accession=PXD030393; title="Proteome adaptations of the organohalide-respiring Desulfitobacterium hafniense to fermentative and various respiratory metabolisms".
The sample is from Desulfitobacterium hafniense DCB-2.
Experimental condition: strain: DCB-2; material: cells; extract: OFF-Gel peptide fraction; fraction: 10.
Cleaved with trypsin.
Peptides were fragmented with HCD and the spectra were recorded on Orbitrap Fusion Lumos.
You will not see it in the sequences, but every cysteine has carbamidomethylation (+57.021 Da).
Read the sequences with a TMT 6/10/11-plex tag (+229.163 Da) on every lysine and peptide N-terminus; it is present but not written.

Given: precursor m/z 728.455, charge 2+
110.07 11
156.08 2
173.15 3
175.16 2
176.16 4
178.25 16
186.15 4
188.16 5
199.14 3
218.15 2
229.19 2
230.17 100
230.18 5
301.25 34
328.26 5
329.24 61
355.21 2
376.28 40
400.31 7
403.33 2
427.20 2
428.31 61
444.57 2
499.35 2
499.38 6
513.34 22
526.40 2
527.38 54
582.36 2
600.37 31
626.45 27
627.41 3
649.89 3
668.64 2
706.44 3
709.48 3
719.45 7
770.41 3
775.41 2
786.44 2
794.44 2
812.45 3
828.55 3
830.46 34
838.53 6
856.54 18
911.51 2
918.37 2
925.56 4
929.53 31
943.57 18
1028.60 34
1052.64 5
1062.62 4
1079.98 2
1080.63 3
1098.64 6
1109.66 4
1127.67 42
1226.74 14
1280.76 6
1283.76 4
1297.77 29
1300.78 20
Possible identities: {"VVVVTESHK": 0.99}
Formula: C60[13C]8H116N14[15N]2O18 | Calculated mass: 1454.8863 Da | Intensity explained: 80% | Source protein: S-layer domain protein (Dhaf_0491, B8FU09) | Precursor neutral mass: 1454.895 Da
Fragment matches: 376.28 -> y1; 513.34 -> y2; 600.37 -> y3; 830.46 -> y5; 929.53 -> y6; 1028.60 -> y7; 1127.67 -> y8; 329.24 -> b1; 428.31 -> b2; 527.38 -> b3; 626.45 -> b4; 856.54 -> b6; 943.57 -> b7; 1080.63 -> b8; 582.36 -> y3-H2O; 812.45 -> y5-H2O; 911.51 -> y6-H2O; 1109.66 -> y8-H2O; 709.48 -> b5-H2O; 838.53 -> b6-H2O; 925.56 -> b7-H2O; 1062.62 -> b8-H2O; 301.25 -> a1; 400.31 -> a2; 499.38 -> a3; 828.55 -> a6; 1052.64 -> a8; 719.45 -> prec-H2O(2+); 199.14 -> VV internal; 110.07 -> immonium H; 230.17 -> tag ion